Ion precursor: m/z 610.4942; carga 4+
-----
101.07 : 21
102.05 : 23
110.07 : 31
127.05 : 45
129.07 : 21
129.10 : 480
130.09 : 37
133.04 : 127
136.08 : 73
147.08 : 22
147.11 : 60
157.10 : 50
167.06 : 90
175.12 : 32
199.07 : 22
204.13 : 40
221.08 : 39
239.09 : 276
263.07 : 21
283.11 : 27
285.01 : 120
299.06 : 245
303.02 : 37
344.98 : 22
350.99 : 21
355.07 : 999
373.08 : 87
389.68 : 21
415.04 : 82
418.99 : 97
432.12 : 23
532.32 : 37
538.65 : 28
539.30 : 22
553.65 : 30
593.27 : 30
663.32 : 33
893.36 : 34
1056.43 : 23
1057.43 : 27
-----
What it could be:
* GVC(cam)GDM(ox)DM(ox)DEIKYDDGNC(cam)KGK (0.90)
Elemental formula: C95H151N27O40S4
Calculated monoisotopic mass: 2437.9494 Da
Error: -0.7 ppm
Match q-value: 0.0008
Precursor neutral mass: 2437.948 Da
Order not shown by the fragments: G1-V2, C3-K12, G16-K19
Fragment ions: 102.05 [imm(E)] | 129.10 [a2] | 130.09 [y1-NH3] | 133.04 [imm(C(cam))] | 136.08 [imm(Y)] | 147.11 [y1] | 157.10 [b2] | 204.13 [y2] | 389.68 [y7++] | 663.32 [y6] | 893.36 [y8] | 1056.43 [y9] | 1057.43 [y9 iso1]

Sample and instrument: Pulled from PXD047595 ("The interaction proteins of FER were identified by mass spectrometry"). Biological source: Arabidopsis thaliana. Bead-bound IP proteins denatured in GdmCl, filter-aided (10 kDa) trypsin digestion, C18 StageTip desalting; nano-LC C18 90 min gradient on Q Exactive Plus, top-20 DDA HCD. The sample: genotype: FER-GFP transgenic; treatment: FER-GFP pull-down. Digestion was done with trypsin. Fragmentation: HCD; instrument: Q Exactive Plus.